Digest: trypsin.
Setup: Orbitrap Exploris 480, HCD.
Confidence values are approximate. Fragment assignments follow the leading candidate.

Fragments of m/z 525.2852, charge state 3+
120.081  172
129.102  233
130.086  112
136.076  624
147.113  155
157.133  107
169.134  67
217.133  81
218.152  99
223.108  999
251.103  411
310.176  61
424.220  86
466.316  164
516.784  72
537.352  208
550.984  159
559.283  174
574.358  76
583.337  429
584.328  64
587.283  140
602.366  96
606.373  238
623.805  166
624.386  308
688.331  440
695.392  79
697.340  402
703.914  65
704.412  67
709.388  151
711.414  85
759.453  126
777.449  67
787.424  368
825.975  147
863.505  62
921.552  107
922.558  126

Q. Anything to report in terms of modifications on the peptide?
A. No modifications to list.

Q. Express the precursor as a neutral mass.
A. It is 1572.834 Da, since (m/z − 1.00728) × 3 gives that value.

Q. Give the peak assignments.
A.
- y1+ +K, 147.113
- y2+ +Y, 310.176
- y3+ +N, 424.220
- y4+ +Y, 587.283
- y5+ +T, 688.331
- b4+, 466.316
- b5+ +A, 537.352
- b6+ +S, 624.386
- y1-H2O+, 129.102
- y1-NH3+, 130.086
- b2-NH3++, 120.081
- b6-H2O+, 606.373
- p++, 787.424
- imm. Y, 136.076

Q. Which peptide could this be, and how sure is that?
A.
1) RVPLASYVTYNYK | 0.99

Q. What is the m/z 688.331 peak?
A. m/z 688.331 is y5+: the last 5 residues (TYNYK), charge 1+.